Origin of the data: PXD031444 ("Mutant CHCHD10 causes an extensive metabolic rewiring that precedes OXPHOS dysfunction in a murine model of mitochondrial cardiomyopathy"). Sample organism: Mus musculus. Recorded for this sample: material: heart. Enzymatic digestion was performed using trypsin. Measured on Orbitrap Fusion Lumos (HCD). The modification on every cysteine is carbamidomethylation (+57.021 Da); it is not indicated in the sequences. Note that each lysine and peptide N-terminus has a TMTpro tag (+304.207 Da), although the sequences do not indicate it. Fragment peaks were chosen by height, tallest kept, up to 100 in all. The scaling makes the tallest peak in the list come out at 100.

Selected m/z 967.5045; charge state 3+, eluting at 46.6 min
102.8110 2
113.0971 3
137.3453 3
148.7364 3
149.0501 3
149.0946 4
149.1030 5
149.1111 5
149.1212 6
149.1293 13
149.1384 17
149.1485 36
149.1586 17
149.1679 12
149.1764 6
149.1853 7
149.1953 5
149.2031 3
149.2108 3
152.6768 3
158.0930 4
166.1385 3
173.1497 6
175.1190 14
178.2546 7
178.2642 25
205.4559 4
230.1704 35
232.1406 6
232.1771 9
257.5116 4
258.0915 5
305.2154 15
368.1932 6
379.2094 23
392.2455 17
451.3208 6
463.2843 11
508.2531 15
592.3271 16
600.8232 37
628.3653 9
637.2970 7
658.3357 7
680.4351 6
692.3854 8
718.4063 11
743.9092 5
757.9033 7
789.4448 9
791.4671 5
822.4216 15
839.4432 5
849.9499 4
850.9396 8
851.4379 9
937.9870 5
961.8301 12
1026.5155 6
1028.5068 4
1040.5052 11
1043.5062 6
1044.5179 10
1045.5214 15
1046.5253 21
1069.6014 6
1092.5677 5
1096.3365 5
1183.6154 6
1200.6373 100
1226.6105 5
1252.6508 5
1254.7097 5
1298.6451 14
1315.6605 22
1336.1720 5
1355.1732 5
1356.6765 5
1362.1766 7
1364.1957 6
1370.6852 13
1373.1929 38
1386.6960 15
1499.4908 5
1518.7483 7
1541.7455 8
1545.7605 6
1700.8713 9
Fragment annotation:
175.12  y1 +R
232.14  y2 +G
379.21  y3 +F
508.25  y4 +E
637.30  y5 +E
1069.60  y6 +K
1200.64  y7 +M
600.82  y7^2
1315.66  y8 +N[Deamidated]
658.34  y8^2
1386.70  y9 +A
392.25  b1 +S
463.28  b2 +A
592.33  b3 +E
822.42  b5 +TE
1254.71  b6 +K
692.39  b7^2 +E
757.90  b8^2 +M
1700.87  b10 +AN[Deamidated]
850.94  b10^2
158.09  y1-NH3
1183.62  y7-NH3
1298.65  y8-NH3
1252.65  b14-H2O^2
1355.17  b16-NH3^2
961.83  p-NH3^3
305.22  tag ion
851.44  b10^2 13C
Rank 1: SAETEKEMAN[Deamidated]MKEEFGR
Est. probability: 0.99
Alternative assignments: n/a
Calculated mass: 2899.4877 Da; From protein: Myosin-6 (Myh6, Q02566); Position in protein: 844-860; Species: Mus musculus; Neutral mass: 2899.492 Da